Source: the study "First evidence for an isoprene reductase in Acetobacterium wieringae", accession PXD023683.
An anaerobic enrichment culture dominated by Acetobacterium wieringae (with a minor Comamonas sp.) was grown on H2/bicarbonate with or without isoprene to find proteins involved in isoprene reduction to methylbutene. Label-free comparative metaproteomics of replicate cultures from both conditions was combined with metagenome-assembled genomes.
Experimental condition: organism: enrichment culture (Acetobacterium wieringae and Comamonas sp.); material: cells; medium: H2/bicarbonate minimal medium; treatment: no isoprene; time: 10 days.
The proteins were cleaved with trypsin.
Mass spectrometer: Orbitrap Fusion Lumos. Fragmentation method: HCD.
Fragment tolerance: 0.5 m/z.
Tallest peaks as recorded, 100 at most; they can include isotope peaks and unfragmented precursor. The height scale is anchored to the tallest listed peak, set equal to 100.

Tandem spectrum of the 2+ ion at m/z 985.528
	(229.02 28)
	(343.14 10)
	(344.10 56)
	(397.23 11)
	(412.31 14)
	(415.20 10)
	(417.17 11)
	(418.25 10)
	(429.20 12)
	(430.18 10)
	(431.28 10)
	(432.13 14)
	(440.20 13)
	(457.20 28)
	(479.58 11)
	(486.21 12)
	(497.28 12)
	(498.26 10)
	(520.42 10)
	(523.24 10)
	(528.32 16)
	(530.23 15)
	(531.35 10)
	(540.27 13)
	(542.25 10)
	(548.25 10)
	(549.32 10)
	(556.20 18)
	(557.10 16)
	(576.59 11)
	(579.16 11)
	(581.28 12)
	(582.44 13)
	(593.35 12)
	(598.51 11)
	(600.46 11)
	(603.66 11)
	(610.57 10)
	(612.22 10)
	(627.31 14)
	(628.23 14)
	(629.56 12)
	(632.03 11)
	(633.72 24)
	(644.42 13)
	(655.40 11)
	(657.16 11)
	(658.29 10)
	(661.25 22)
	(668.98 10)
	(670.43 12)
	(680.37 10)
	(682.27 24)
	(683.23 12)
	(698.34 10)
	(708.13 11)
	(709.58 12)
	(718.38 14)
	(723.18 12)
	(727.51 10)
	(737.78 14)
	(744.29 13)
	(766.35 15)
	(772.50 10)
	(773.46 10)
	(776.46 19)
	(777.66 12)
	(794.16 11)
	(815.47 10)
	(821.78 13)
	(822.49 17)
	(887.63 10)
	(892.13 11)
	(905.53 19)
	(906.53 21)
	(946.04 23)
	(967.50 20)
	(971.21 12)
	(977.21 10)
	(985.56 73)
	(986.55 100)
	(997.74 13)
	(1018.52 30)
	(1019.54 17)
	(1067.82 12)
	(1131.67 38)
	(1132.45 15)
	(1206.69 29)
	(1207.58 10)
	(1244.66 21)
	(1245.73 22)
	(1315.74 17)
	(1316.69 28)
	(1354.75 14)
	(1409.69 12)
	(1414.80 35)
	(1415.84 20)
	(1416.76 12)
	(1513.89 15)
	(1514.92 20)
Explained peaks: y6 at 661.25 | y7 +D at 776.46 | y8 +E at 905.53 | y9 +L at 1018.52 | y10 +L at 1131.67 | y11 +L at 1244.66 | y12 +A at 1315.74 | y13 +V at 1414.80 | y14 +V at 1513.89 | b2 +NN at 229.02 | b3 +D at 344.10 | b4 +I at 457.20 | b5 +V at 556.20 | b6 +V at 655.40 | y5-NH3 at 530.23 | y6-NH3 at 644.42 | b4-NH3 at 440.20 | b8-NH3 at 822.49 | a4 at 429.20 | a5 at 528.32 | a6 at 627.31 | a7 at 698.34 | y7 iso1 at 777.66 | y9 iso1 at 1019.54 | y13 iso1 at 1415.84
Rank 1: NNDIVVALLLEDNEATVK, 0.99
Mods: none; Calculated mass: 1969.0368 Da; Explained intensity: 32%; Bond coverage: 11 of 17; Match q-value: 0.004; Order taken from the database: N13-K18